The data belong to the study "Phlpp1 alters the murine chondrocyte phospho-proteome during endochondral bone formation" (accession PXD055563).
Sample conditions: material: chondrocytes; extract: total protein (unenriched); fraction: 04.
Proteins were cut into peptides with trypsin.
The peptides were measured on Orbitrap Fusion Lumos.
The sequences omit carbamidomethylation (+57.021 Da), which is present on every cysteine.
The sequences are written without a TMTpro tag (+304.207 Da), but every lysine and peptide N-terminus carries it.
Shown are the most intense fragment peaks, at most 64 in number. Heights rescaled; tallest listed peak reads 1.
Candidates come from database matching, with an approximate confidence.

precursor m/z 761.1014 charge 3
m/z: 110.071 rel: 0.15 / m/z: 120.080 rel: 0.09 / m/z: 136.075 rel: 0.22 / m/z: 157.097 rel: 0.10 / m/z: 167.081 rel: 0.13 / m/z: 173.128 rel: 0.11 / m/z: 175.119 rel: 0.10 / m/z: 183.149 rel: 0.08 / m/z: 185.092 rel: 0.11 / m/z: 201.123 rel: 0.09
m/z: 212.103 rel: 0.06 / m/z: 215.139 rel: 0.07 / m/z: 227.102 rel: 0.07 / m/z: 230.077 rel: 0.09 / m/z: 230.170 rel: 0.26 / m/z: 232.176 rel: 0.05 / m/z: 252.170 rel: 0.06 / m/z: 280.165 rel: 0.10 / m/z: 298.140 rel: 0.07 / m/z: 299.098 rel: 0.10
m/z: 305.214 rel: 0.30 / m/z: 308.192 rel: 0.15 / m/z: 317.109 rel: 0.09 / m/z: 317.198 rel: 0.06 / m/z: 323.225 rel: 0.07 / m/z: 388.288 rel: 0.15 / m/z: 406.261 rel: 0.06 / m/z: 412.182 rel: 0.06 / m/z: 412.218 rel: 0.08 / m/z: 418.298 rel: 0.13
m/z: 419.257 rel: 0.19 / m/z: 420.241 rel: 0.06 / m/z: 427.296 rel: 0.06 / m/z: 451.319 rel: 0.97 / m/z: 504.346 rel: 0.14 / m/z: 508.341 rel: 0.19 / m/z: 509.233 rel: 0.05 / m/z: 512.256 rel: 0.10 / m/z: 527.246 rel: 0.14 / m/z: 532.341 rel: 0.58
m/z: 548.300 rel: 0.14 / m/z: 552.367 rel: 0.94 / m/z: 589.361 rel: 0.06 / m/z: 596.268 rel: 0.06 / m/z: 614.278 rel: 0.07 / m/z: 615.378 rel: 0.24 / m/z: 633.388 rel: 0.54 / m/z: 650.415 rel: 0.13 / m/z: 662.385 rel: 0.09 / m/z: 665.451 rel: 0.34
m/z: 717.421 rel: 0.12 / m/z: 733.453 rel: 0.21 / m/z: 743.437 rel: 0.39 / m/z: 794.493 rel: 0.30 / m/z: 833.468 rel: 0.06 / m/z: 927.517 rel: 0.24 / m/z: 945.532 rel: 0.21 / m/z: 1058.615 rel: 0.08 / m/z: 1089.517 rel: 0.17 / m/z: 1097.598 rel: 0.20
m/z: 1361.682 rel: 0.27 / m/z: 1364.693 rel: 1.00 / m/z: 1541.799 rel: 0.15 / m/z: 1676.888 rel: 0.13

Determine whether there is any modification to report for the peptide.
None to report.

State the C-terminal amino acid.
K = lysine.

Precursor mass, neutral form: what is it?
2280.282 Da [(m/z − 1.00728) × 3].

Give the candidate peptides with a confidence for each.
{"GGLTQPSINDSLEITK": "high"}

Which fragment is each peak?
451.32 y1+; 552.37 y2+; 665.45 y3+; 794.49 y4+; 419.26 b2+; 532.34 b3+; 633.39 b4+; 945.53 b7+; 1058.62 b8+; 615.38 b4-H2O+; 743.44 b5-H2O+; 927.52 b7-H2O+; 504.35 a3+; 157.10 internal PS-CO; 167.08 internal PS-H2O; 173.13 internal SI-CO; 185.09 internal PS; 201.12 internal SI; 215.14 internal LT; 230.08 internal ND; 299.10 internal NDS-H2O; 317.11 internal NDS; 412.22 internal PSIN; 527.25 internal PSIND; 614.28 internal PSINDS; 305.21 cleaved tag